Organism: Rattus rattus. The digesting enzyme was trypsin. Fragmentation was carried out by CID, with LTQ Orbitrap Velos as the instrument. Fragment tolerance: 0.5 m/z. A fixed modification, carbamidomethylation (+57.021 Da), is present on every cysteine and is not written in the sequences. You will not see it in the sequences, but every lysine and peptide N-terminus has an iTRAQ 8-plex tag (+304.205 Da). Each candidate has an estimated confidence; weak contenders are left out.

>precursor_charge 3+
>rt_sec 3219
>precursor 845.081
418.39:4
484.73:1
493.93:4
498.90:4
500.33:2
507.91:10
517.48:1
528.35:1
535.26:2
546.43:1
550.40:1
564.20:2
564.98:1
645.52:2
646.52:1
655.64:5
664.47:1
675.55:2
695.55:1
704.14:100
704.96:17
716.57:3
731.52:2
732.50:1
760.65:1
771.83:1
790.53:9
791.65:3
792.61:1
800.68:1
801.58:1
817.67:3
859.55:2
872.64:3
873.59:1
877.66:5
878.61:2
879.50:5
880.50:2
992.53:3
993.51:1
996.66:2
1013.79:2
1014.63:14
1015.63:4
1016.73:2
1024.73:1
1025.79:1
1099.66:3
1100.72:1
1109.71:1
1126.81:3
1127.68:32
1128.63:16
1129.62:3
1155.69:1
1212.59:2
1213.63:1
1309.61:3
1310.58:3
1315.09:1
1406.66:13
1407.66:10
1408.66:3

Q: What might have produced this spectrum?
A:
  LQEDSHIPPGYISQEACER (confidence 0.99)

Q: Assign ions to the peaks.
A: 535.26 y4, 879.50 y7, 992.53 y8, 1212.59 y10, 1309.61 y11, 655.64 y11 2+, 1406.66 y12, 704.14 y12 2+, 872.64 y15 2+, 418.39 b1, 790.53 b4, 877.66 b5, 1014.63 b6, 507.91 b6 2+, 1127.68 b7, 859.55 b5-H2O, 1099.66 a7, 791.65 b4 M+1, 878.61 b5 M+1, 880.50 y7 M+1, 993.51 y8 M+1, 1015.63 b6 M+1, 1128.63 b7 M+1, 1213.63 y10 M+1, 1310.58 y11 M+1, 1407.66 y12 M+1

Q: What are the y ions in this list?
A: y4, y7, y8, y10, y11, y12 and y15.

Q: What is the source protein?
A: TRIO and F-actin binding protein (Triobp, A0ABK0LC42, Rattus norvegicus), residues 1746 to 1764; it is shared, with other genes numbering 1.